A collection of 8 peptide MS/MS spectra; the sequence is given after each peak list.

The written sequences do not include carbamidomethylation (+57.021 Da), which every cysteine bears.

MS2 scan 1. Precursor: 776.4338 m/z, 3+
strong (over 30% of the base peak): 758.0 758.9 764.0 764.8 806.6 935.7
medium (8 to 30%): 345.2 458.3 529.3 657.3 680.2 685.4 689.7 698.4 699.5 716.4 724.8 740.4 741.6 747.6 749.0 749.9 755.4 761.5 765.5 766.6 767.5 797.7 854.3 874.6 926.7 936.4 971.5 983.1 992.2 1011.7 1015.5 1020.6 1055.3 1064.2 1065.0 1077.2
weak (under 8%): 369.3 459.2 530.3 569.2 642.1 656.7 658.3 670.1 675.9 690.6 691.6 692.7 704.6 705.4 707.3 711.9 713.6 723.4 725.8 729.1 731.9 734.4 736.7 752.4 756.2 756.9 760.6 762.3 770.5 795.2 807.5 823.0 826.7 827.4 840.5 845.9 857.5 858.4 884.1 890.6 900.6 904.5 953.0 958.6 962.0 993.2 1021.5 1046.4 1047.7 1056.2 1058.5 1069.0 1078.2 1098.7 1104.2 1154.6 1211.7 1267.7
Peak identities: 345.2 [y3] | 458.3 [y4] | 529.3 [y5] | 530.3 [y5 13C] | 657.3 [y6] | 658.3 [y6 13C] | 685.4 [b14 2+] | 698.4 [b7-H2O] | 699.5 [b7-H2O 13C] | 716.4 [b7] | 749.0 [y15-H2O 2+] | 752.4 [y7-H2O] | 758.0 [y15 2+] | 806.6 [y16 2+] | 840.5 [y8-NH3] | 857.5 [y8] | 935.7 [b19 2+] | 958.6 [y9] | 971.5 [y19 2+] | 983.1 [b20-H2O 2+] | 992.2 [b20 2+] | 1011.7 [b21-H2O 2+ or y20-H2O 2+] | 1015.5 [y10] | 1020.6 [b21 2+ or y20 2+] | 1064.2 [y21 2+] | 1077.2 [b22 2+]
Candidates, best first: {"TVSVDTLPLGDLTGTSLQALGIR": "99%"}

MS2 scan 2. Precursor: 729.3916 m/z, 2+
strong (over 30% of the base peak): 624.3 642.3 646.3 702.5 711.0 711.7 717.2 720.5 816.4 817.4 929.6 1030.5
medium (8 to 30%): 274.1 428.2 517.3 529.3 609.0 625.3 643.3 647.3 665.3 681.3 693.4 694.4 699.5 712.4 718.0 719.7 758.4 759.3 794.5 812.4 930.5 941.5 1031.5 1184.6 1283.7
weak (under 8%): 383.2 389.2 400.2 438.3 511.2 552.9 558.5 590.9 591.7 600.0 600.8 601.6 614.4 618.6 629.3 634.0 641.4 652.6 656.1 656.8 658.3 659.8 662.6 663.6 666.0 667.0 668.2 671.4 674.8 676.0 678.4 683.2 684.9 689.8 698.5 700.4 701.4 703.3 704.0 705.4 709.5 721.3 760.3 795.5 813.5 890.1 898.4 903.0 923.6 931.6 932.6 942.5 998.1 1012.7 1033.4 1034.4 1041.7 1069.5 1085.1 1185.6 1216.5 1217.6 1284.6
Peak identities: 274.1 [y2] | 389.2 [y3] | 400.2 [a4] | 428.2 [b4] | 511.2 [b5-H2O] | 517.3 [y4] | 529.3 [b5] | 609.0 [y10 2+] | 614.4 [a6] | 624.3 [b6-H2O] | 625.3 [b6-H2O 13C] | 629.3 [y5-NH3] | 642.3 [b6] | 643.3 [b6 13C] | 646.3 [y5] | 647.3 [y5 13C] | 665.3 [y11 2+] | 671.4 [a7] | 681.3 [b7-H2O] | 699.5 [b7] | 700.4 [b7 13C] | 720.5 [precursor-H2O 2+] | 759.3 [y6] | 760.3 [y6 13C] | 794.5 [b8-H2O] | 795.5 [b8-H2O 13C] | 812.4 [b8] | 813.5 [b8 13C] | 816.4 [y7] | 817.4 [y7 13C] | 929.6 [y8] | 930.5 [y8 13C] | 941.5 [b9] | 1030.5 [y9] | 1031.5 [y9 13C] | 1069.5 [b10] | 1184.6 [b11] | 1185.6 [b11 13C] | 1216.5 [y10] | 1217.6 [y10 13C] | 1283.7 [b12] | 1284.6 [b12 13C]
Candidates, best first: {"GALWTLGLEQDVR": "99%"}

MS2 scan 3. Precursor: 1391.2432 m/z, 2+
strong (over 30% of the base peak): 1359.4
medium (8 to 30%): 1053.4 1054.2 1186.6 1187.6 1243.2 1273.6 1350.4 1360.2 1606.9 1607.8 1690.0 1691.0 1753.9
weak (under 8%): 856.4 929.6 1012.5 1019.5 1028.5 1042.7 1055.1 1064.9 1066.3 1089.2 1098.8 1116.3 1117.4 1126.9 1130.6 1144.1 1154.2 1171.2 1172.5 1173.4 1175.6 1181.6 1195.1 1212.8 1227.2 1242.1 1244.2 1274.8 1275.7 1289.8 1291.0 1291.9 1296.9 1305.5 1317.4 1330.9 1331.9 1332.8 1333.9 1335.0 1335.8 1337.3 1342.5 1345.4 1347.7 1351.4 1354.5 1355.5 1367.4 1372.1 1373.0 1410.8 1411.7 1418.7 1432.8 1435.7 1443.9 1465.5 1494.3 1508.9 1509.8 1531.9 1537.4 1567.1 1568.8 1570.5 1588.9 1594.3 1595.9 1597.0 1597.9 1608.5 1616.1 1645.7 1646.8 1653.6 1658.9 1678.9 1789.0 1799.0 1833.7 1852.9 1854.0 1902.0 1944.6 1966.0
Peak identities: 1028.5 [b10] | 1175.6 [b11] | 1186.6 [y10] | 1187.6 [y10 13C] | 1273.6 [y11] | 1274.8 [y11 13C] | 1410.8 [y12] | 1411.7 [y12 13C] | 1508.9 [b14] | 1509.8 [y13] | 1588.9 [y14-H2O] | 1595.9 [b15] | 1597.0 [b15 13C] | 1606.9 [y14] | 1607.8 [y14 13C] | 1753.9 [y15] | 1852.9 [y16] | 1854.0 [y16 13C] | 1966.0 [y17]
Candidates, best first: {"VFQGVGVELVM[Oxidation]PVHSPAVQQIEFVR": "90%"}

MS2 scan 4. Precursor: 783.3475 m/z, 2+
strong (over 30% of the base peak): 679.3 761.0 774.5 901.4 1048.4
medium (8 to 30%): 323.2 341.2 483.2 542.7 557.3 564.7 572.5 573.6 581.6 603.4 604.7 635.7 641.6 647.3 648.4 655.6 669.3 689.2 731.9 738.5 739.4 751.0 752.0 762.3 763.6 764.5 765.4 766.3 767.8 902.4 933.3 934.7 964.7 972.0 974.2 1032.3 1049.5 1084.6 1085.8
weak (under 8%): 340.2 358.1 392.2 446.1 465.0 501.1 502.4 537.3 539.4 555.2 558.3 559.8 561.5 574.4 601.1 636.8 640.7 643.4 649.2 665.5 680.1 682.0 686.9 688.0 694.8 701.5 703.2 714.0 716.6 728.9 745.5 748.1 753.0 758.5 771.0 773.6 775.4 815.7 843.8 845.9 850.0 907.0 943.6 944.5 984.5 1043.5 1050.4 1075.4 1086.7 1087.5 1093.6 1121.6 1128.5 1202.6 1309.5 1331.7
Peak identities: 340.2 [b4-H2O] | 341.2 [b4-NH3] | 358.1 [b4] | 446.1 [y4] | 501.1 [b5-NH3] | 557.3 [y5-NH3] | 604.7 [y10 2+] | 647.3 [b6-H2O] | 648.4 [b6-NH3] | 649.2 [b6-NH3 13C] | 655.6 [y11 2+] | 689.2 [y6] | 762.3 [b7] | 774.5 [precursor-H2O 2+] | 901.4 [y8] | 902.4 [y8 13C] | 1048.4 [y9] | 1049.5 [y9 13C] | 1202.6 [b11-NH3] | 1309.5 [y11]
Candidates, best first: {"QGATCFPDDQVEAK": "99%"}

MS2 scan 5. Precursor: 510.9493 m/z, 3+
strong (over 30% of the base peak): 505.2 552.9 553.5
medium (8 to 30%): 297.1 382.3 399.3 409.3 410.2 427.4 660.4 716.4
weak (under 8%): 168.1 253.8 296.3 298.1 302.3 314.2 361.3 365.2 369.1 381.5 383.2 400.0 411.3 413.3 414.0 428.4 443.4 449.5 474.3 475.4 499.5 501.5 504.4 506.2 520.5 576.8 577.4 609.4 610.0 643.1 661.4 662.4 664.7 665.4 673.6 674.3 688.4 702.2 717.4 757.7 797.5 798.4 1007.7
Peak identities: 168.1 [b2-H2O] | 296.3 [b3-H2O] | 297.1 [b3-NH3] | 361.3 [y2] | 399.3 [y5 2+ or a4] | 409.3 [b4-H2O] | 410.2 [b4-NH3] | 411.3 [b4-NH3 13C] | 427.4 [b4 or b8-H2O 2+] | 474.3 [y3] | 475.4 [y3 13C] | 505.2 [precursor-H2O 3+] | 520.5 [b9-H2O 2+] | 552.9 [y8 2+] | 609.4 [y9 2+] | 660.4 [y4] | 661.4 [y4 13C] | 673.6 [y10 2+] | 702.2 [y11 2+] | 716.4 [b7-H2O] | 717.4 [b7-H2O 13C] | 797.5 [y5] | 798.4 [y5 13C] | 1007.7 [y7]
Candidates, best first: {"QGQIPPLHWLWR": "99%"}

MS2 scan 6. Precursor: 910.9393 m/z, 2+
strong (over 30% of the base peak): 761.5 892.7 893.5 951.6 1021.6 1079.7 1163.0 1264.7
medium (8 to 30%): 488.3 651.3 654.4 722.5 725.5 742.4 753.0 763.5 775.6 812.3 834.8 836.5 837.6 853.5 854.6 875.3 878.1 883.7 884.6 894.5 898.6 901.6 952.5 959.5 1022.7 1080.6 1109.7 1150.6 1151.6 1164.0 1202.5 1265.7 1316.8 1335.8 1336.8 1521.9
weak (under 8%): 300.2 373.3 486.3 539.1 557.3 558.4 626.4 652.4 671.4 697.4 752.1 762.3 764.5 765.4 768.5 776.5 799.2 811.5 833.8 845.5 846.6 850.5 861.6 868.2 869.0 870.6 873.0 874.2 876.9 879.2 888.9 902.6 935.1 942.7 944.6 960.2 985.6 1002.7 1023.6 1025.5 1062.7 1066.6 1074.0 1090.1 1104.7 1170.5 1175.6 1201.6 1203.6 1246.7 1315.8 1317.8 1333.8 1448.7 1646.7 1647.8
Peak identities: 300.2 [b2] | 373.3 [y3] | 486.3 [b3] | 488.3 [y4] | 557.3 [b4] | 651.3 [y5] | 652.4 [y5 13C] | 654.4 [b5-NH3] | 671.4 [b5] | 722.5 [y6] | 725.5 [b6-NH3] | 742.4 [b6] | 761.5 [y13 2+] | 836.5 [y7] | 837.6 [y7 13C] | 853.5 [b7-NH3] | 870.6 [b7] | 951.6 [y8] | 952.5 [y8 13C] | 985.6 [b8] | 1079.7 [y9] | 1080.6 [y9 13C] | 1150.6 [y10] | 1151.6 [y10 13C] | 1170.5 [b10] | 1246.7 [y11-H2O] | 1264.7 [y11] | 1265.7 [y11 13C] | 1315.8 [b11-H2O] | 1333.8 [b11] | 1335.8 [y12] | 1336.8 [y12 13C] | 1448.7 [b12] | 1521.9 [y13] | 1646.7 [b14] | 1647.8 [b14 13C]
Candidates, best first: {"LWWANAQDNAYDVVR": "99%"}

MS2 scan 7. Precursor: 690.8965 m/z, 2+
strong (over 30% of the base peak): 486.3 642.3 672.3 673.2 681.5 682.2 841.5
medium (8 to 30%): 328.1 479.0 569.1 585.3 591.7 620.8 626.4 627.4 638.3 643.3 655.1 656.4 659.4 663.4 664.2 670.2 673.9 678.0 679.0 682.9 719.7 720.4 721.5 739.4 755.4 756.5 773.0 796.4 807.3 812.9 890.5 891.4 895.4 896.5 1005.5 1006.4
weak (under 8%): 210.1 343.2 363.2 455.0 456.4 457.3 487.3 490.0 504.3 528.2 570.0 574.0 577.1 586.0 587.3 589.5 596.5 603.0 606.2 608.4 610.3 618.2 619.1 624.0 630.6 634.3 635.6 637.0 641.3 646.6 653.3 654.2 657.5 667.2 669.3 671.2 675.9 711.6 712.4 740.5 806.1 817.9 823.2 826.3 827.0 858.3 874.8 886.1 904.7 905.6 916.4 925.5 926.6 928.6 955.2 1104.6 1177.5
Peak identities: 486.3 [y5] | 487.3 [y5 13C] | 585.3 [y6] | 591.7 [y13 2+] | 608.4 [b7-H2O] | 626.4 [b7] | 627.4 [b7 13C] | 642.3 [y7] | 643.3 [y7 13C] | 681.5 [precursor-H2O 2+] | 739.4 [b8] | 740.5 [b8 13C] | 755.4 [y8] | 756.5 [y8 13C] | 796.4 [b9] | 895.4 [b10] | 896.5 [b10 13C] | 925.5 [y10]
Candidates, best first: {"VVADAGIIGVPNAGK": "99%"}

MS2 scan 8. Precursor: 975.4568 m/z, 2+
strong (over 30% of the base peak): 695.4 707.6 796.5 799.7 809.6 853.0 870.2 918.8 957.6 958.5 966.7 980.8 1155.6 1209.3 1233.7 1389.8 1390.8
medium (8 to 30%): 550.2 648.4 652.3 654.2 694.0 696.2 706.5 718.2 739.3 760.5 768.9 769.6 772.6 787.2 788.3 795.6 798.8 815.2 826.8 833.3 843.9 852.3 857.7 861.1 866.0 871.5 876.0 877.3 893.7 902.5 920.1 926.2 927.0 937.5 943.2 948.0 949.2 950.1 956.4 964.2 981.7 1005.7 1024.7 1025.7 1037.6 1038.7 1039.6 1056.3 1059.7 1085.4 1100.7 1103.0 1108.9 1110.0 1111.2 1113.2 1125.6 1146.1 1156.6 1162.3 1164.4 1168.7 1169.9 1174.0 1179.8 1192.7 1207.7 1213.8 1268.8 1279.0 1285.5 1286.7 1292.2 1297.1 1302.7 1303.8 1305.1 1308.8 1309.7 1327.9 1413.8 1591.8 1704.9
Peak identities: 648.4 [y5] | 769.6 [y12 2+] | 795.6 [y6] | 796.5 [b13 2+] | 853.0 [b14 2+] | 870.2 [y14 2+] | 918.8 [y15 2+] | 966.7 [precursor-H2O 2+] | 1056.3 [b9] | 1155.6 [b10] | 1156.6 [b10 13C] | 1179.8 [y9] | 1302.7 [b11] | 1303.8 [b11 13C] | 1308.8 [y10] | 1309.7 [y10 13C] | 1591.8 [b13] | 1704.9 [b14]
Candidates, best first: {"NPSNNDEREVFCELVK": "99%"}

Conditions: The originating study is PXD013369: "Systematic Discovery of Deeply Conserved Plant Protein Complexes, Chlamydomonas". Sample from Chlamydomonas reinhardtii. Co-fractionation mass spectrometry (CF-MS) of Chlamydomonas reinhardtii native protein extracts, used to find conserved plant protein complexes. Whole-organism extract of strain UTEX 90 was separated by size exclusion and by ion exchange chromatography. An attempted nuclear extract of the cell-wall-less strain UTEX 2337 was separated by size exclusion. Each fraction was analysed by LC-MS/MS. Protein cleavage by trypsin. The fragment scans are low resolution (about ±0.5 m/z).